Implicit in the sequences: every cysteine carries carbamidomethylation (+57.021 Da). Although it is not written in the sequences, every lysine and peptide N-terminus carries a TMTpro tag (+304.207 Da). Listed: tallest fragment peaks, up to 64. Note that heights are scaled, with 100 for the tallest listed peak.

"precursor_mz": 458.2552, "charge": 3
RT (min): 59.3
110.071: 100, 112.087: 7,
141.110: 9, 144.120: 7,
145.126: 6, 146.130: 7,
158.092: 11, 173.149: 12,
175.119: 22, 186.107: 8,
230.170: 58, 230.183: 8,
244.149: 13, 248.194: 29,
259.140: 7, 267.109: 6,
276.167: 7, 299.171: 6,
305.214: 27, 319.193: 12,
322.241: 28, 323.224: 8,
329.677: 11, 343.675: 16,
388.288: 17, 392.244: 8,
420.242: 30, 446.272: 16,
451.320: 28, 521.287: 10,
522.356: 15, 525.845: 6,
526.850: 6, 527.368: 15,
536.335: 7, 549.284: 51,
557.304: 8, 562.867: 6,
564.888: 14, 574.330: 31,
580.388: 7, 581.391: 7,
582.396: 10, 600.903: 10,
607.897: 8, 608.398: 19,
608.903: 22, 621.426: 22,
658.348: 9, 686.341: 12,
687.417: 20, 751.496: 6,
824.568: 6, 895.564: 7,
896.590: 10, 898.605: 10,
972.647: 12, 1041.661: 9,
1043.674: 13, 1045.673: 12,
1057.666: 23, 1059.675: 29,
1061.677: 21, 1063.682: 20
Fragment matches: 175.12 -> y1 +R, 276.17 -> y2 +T, 446.27 -> y4 +GL, 574.33 -> y5 +Q, 687.42 -> y6 +L, 420.24 -> b1 +D, 549.28 -> b2 +E, 686.34 -> b3 +H, 343.68 -> b3^2, 158.09 -> y1-NH3, 259.14 -> y2-NH3, 557.30 -> y5-NH3, 392.24 -> a1, 521.29 -> a2, 658.35 -> a3, 299.17 -> int(LQG), 110.07 -> imm(H), 112.09 -> imm(R-NH3), 305.21 -> tag ion
Rank 1: DEHLQGLTR
Confidence in the match: confident
Formula: C52[13C]7H98N16[15N]2O19 | Precursor error: +0.5 ppm | Intensity explained: 39% | Source protein: F-box/LRR-repeat protein 12 (FBXL12, Q9NXK8) | Protein positions: 166-174 | Taxon: Homo sapiens | Neutral mass: 1371.744 Da

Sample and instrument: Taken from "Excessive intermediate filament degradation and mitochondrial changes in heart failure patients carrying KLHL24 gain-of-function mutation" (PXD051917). The sample is from Homo sapiens. Proteins were cut into peptides with trypsin. How were the spectra acquired? On Orbitrap Exploris 480, using HCD.